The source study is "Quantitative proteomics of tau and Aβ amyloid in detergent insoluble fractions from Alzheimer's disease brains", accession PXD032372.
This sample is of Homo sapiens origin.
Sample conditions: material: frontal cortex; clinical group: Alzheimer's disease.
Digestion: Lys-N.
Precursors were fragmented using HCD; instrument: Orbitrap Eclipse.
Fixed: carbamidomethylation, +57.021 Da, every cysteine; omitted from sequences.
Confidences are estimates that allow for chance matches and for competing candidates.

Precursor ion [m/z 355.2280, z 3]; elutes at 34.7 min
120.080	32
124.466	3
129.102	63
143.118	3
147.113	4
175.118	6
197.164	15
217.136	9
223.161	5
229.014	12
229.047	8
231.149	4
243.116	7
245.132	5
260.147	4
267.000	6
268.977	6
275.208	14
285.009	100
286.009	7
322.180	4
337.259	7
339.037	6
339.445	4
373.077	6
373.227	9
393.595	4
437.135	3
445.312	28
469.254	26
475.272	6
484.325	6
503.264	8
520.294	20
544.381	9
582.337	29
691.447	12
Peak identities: 147.113 -> y1 +K; 275.208 -> y2 +K; 445.312 -> y4 +GI; 223.161 -> y4^2; 544.381 -> y5 +V; 691.447 -> y6 +F; 373.227 -> b3 +KMI; 520.294 -> b4 +F; 129.102 -> y1-H2O; 243.116 -> b2-NH3; 503.264 -> b4-NH3; 120.080 -> immonium F
Proposed sequence: KMIFVGIKK
Estimated confidence: 0.99
Mods: none
Formula: C51H90N12O10S
Precursor mass error: -0.2 ppm
Bond coverage: 5 of 8
Stretches of unproven order: K1-I3, G6-I7